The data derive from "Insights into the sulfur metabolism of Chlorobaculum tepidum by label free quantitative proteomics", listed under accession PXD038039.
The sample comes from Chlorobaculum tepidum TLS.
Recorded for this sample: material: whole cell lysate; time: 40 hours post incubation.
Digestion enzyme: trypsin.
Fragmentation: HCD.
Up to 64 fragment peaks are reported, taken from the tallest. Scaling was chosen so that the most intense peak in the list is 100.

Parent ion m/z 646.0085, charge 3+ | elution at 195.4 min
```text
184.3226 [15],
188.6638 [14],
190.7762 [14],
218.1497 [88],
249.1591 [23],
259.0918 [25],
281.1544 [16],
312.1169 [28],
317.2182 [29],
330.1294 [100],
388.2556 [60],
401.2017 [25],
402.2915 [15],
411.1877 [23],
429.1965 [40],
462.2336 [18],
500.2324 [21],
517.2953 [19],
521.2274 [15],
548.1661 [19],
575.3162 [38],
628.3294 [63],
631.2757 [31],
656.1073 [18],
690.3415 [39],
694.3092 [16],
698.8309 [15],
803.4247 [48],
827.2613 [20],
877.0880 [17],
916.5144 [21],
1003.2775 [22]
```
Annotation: y(4) 462.23 | y(5) 575.32 | y(6) 690.34 | y(7) 803.42 | y(8) 916.51 | b(6) 631.28 | int LGTE 401.20 | int EADL 429.20
Peptide: MAEADLILYLLDLGTER, very likely
Modifications: none
Share of listed intensity explained: 27%
Bonds covered: 6 of 16
Protein match: tRNA modification GTPase MnmE (mnmE, Q8KAS1)
Order taken from the database: M1-L6, I7-Y9, G14-R17